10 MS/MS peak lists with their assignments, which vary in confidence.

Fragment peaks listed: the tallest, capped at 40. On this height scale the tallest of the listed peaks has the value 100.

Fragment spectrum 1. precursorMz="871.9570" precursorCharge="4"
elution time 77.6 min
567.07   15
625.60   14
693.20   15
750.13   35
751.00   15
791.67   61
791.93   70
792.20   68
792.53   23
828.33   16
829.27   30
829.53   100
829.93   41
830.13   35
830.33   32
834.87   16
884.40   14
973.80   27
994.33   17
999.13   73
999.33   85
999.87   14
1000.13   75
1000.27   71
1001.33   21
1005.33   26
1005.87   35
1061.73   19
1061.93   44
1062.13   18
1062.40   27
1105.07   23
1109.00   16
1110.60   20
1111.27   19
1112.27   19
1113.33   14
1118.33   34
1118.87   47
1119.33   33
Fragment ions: 567.07 b2; 750.13 b7++; 791.67 b14+++; 829.27 y20+++ or b15+++; 884.40 y14++; 999.13 y8; 1005.33 b11++; 1061.93 b12++; 1118.87 b13++
ID: [+304.2071]-FN[+0.9840]K[+304.2071]EQQN[+0.9840]AFYEILHLPNLNEEQR
ID confidence: long shot, 25%
Other candidates: [+304.2071]-FN[+0.9840]K[+304.2071]EQQ[+0.9840]NAFYEILHLPNLNEEQR (long shot, 15%); [+304.2071]-FN[+0.9840]K[+304.2071]EQ[+0.9840]QNAFYEILHLPNLNEEQR (long shot, 15%); [+304.2071]-FN[+0.9840]K[+304.2071]EQQNAFYEILHLPNLNEEQR as its M+1 isotope (long shot, 10%)

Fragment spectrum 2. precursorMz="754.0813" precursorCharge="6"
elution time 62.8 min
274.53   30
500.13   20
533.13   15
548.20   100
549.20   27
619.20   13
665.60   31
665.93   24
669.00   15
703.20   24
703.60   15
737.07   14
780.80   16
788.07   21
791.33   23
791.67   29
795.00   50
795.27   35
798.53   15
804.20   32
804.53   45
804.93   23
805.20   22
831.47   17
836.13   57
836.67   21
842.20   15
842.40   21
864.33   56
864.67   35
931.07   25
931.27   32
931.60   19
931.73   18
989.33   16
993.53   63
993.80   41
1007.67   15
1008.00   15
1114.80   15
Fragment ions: nothing assigned
ID: no reliable match

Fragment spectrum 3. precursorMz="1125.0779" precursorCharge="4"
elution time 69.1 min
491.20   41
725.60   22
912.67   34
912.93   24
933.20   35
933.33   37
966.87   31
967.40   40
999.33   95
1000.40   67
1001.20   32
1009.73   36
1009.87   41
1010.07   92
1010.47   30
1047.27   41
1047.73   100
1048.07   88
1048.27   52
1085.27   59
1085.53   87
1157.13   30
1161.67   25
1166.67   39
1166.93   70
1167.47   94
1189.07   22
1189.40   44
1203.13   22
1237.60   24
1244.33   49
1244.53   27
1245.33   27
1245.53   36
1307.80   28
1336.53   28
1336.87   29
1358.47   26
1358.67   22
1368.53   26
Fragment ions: 491.20 b2; 1009.87 b18+++; 1047.27 b19+++; 1085.27 b20+++; 1166.93 b22+++; 1189.40 y24+++; 1336.53 y28+++; 1358.47 y11
ID: [+304.2071]-ADAQQNK[+304.2071]FNK[+304.2071]DQQSAFYEILNMPNLN[+0.9840]EEQR
ID confidence: long shot, 10%
Other candidates: [+304.2071]-ADAQQNK[+304.2071]FNK[+304.2071]DQQSAFYEILNMPN[+0.9840]LNEEQR (long shot, 10%); [+304.2071]-ADAQQNK[+304.2071]FNK[+304.2071]DQQSAFYEILN[+0.9840]MPNLNEEQR (long shot, 10%); [+304.2071]-ADAQQN[+0.9840]K[+304.2071]FNK[+304.2071]DQQSAFYEILNMPNLNEEQR (long shot, 10%)

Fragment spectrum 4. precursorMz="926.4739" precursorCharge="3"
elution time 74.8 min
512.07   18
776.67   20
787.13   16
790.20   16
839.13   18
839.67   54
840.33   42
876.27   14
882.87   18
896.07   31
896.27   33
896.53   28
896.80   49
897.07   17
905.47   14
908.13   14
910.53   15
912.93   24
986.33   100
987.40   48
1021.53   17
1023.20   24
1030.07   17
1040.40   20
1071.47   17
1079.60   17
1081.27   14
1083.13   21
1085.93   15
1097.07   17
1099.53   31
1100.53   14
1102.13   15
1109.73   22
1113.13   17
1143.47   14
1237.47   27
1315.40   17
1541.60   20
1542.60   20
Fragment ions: 839.67 b11++; 876.27 b5; 896.80 b12++; 986.33 y8; 987.40 y8 isotope; 1023.20 b6; 1099.53 y9; 1100.53 y9 isotope; 1315.40 b8; 1541.60 b10; 1542.60 b10 isotope
ID: [+304.2071]-EQQN[+0.9840]AFYEILHLPNLTEEQR
ID confidence: toss-up, 55%
Other candidates: [+304.2071]-EQ[+0.9840]QNAFYEILHLPNLTEEQR (long shot, 15%); [+304.2071]-EQQ[+0.9840]NAFYEILHLPNLTEEQR (long shot, 15%)
Protein's organism: Staphylococcus aureus

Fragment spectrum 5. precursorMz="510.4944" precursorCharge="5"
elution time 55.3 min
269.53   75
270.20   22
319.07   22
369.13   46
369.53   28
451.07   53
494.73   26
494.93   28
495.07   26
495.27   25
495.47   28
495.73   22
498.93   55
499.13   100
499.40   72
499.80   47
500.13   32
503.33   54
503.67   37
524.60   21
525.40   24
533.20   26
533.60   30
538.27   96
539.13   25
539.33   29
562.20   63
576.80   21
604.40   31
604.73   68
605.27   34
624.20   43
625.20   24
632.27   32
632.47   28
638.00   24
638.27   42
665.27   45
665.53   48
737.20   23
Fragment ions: 319.07 y3++; 451.07 y1; 495.47 y8+++; 533.60 b7++; 538.27 y2; 539.13 y2 isotope; 562.20 y10+++; 604.73 y11+++; 624.20 b3; 737.20 b4
ID: [+304.2071]-N[+0.9840]GFIQSLK[+304.2071]DDPSVSK[+304.2071]
ID confidence: very likely, 95%
Mass error: -0.4 ppm
Explained intensity: 29%
Bonds covered: 7 of 14
Protein's organism: Staphylococcus aureus

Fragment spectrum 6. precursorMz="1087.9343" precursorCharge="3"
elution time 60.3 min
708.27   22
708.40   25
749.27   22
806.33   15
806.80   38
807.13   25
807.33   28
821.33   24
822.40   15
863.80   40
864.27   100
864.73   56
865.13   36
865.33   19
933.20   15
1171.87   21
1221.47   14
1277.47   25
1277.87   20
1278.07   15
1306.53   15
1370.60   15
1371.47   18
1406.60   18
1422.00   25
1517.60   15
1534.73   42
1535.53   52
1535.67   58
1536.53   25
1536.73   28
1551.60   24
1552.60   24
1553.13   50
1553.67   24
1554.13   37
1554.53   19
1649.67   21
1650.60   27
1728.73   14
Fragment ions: 708.40 y4; 749.27 b8++; 806.80 b9++; 821.33 y5; 822.40 y5 isotope; 864.27 b10++; 1171.87 b16++; 1221.47 b17++; 1277.47 b18++; 1306.53 b19++; 1370.60 b20++; 1406.60 b21++; 1422.00 y21++; 1534.73 y12; 1649.67 y13
ID: [+304.2071]-N[+0.9840]GFIQSLK[+304.2071]DDPSQSTNVLGEAK[+304.2071]
ID confidence: toss-up, 60%
Other candidates: [+304.2071]-NGFIQ[+0.9840]SLK[+304.2071]DDPSQSTNVLGEAK[+304.2071] (long shot, 15%); [+304.2071]-NGFIQSLK[+304.2071]DDPSQSTN[+0.9840]VLGEAK[+304.2071] (long shot, 10%); [+304.2071]-NGFIQSLK[+304.2071]DDPSQ[+0.9840]STNVLGEAK[+304.2071] (long shot, 5%)
Protein's organism: Staphylococcus aureus

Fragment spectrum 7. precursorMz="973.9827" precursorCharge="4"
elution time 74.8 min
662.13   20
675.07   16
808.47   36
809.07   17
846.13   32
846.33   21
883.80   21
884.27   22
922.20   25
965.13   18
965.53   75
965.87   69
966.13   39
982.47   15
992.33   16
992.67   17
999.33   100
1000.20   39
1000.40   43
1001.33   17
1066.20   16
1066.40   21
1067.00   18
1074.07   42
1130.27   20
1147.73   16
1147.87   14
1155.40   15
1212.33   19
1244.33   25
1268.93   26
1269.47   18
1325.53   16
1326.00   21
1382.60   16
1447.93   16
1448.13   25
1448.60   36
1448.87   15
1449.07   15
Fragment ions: 675.07 y5; 884.27 y7-H2O; 992.67 b12++; 999.33 y8; 1000.20 y8 isotope; 1066.40 b13++; 1130.27 y9; 1147.73 b14++; 1212.33 b15++; 1244.33 y10; 1268.93 b16++; 1325.53 b17++; 1382.60 b18++; 1447.93 b19++ or y21-H2O++
ID: [+304.2071]-ADNNFNK[+304.2071]EQQN[+0.9840]AFYEILNMPNLNEEQR
ID confidence: long shot, 20%
Other candidates: [+304.2071]-ADNNFN[+0.9840]K[+304.2071]EQQNAFYEILNMPNLNEEQR (long shot, 15%); [+304.2071]-ADN[+0.9840]NFNK[+304.2071]EQQNAFYEILNMPNLNEEQR (long shot, 15%); [+304.2071]-ADNN[+0.9840]FNK[+304.2071]EQQNAFYEILNMPNLNEEQR (long shot, 15%)

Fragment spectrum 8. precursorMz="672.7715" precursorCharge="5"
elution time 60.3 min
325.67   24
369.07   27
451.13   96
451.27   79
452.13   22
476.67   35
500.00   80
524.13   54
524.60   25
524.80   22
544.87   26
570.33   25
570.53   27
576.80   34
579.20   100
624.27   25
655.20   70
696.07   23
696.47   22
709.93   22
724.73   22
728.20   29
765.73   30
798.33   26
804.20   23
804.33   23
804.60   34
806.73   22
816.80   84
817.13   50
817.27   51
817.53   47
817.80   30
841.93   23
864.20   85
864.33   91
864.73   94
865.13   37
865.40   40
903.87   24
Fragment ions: 325.67 y3++; 451.13 y1; 524.80 y7++; 579.20 y2; 624.27 b3; 724.73 y11++; 765.73 y16+++; 806.73 b9++; 816.80 y13++; 864.33 b10++; 903.87 b11-H2O++
ID: [+304.2071]-N[+0.9840]GFIQSLK[+304.2071]DDPSQSANVLGEAQK[+304.2071]
ID confidence: very likely, 85%
Mass error: +0.6 ppm
Explained intensity: 32%
Bonds covered: 9 of 22
Protein's organism: Staphylococcus aureus

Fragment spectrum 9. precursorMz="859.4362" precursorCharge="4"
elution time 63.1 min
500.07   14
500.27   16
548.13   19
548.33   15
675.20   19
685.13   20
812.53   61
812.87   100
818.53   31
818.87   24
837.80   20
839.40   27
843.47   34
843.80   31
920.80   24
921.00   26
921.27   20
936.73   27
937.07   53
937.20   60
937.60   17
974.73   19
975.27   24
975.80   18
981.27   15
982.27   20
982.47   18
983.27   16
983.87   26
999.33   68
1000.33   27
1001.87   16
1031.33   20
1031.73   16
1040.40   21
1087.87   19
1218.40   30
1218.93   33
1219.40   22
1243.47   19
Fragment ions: nothing assigned
ID: no confident match

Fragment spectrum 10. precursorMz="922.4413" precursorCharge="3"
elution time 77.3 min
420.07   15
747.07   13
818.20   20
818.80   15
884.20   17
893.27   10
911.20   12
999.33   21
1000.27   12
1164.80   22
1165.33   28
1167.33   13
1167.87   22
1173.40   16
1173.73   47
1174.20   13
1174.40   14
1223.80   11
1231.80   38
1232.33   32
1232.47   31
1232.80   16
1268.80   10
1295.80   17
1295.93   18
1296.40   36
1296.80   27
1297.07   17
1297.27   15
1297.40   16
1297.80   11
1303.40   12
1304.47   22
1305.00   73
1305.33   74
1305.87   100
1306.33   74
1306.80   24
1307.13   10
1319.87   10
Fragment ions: 818.80 b11++; 884.20 b12++ or y14-H2O++; 893.27 y14++; 1164.80 y19-H2O++; 1167.87 b17++; 1173.73 y19++; 1232.33 b18++; 1295.93 b8; 1296.40 b19++
ID: [+304.2071]-DQQSAFYEILNMPNLNEEQR with a sodium ion in place of a proton (+21.982 Da) (unlocalised)
ID confidence: toss-up, 40%

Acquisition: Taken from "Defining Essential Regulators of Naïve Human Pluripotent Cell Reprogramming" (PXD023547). Sample organism: Homo sapiens. The sample: material: pluripotent stem cell chromatin; extract: anti-PCGF3+5 chromatin immunoprecipitation (RIME). Digestion of the proteins employed trypsin. Acquired on Orbitrap Fusion Lumos with CID. The fragment scans are low resolution (about ±0.5 m/z).